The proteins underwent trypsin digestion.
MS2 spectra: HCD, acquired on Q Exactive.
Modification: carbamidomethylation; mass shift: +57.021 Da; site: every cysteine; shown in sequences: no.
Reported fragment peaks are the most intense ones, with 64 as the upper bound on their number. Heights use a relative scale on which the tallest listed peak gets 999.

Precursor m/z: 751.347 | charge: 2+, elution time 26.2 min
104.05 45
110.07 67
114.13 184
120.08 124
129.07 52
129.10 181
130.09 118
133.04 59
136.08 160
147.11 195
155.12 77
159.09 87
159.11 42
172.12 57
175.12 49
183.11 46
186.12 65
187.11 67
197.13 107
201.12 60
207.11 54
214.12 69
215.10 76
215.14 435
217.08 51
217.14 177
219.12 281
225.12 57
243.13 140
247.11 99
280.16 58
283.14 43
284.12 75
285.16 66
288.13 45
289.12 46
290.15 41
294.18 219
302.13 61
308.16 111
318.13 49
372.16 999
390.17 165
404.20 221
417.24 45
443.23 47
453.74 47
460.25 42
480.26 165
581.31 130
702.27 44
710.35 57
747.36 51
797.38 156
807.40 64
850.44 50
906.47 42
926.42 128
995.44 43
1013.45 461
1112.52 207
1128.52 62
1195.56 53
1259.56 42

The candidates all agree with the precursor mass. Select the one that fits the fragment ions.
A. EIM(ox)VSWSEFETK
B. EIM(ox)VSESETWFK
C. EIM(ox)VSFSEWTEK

The answer is B. How many b and y ions match? 7 for A, 12 for B and 7 for C.

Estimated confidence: 99%
Annotation:
104.05  immonium M
120.08  immonium F
129.10  y1-H2O
130.09  y1-NH3
147.11  y1
159.09  immonium W
159.11  int VS-CO
187.11  int VS
215.14  a2
217.08  int SE
219.12  int M(ox)V-CO
225.12  b2-H2O
243.13  b2
247.11  int M(ox)V
288.13  int TW
294.18  y2
318.13  int SET
372.16  b3-H2O
390.17  b3
480.26  y3
581.31  y4
710.35  y5
797.38  y6
926.42  y7
995.44  y8-H2O
1013.45  y8
1112.52  y9
1195.56  y10-CH4SO
1259.56  y10